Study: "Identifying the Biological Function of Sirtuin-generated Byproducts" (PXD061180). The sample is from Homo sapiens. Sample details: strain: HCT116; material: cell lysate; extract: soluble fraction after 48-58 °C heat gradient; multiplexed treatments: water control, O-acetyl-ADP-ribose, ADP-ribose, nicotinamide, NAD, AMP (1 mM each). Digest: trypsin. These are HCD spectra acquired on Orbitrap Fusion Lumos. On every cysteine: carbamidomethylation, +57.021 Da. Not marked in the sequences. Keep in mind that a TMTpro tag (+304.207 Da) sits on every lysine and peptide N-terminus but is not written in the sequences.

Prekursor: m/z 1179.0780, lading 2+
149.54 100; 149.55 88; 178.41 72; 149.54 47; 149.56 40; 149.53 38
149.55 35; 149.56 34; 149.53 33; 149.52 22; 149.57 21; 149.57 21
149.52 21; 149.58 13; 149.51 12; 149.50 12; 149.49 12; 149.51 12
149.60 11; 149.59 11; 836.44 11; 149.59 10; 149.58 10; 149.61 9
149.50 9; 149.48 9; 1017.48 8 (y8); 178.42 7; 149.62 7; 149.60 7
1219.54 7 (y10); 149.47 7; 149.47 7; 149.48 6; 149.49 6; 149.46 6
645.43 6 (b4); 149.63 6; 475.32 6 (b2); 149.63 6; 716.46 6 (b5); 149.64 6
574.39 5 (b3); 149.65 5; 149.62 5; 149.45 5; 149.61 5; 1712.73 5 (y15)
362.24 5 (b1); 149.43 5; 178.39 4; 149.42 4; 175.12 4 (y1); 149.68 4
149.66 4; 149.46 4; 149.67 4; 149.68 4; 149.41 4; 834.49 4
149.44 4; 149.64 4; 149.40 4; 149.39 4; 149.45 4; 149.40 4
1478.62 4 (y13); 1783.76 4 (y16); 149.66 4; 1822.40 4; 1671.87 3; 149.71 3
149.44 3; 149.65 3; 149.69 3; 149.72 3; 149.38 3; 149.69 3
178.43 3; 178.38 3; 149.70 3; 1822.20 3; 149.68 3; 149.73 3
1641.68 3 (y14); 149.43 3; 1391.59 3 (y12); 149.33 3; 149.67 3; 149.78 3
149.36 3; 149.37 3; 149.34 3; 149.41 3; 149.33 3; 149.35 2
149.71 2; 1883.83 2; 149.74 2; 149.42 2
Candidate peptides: {"GLVAAYSGDSDNEEELVER": "90%"}
PTMs: only the fixed ones
Calculated monoisotopic mass: 2356.1355 Da
Share of listed intensity explained: 6%
Bond coverage: 10 of 18
Protein match: RNA-binding protein 5 (RBM5, P52756)
Protein positions: 615-633
Organism: Homo sapiens
Order not shown by the fragments: G8-D9, S10-D11, N12-E18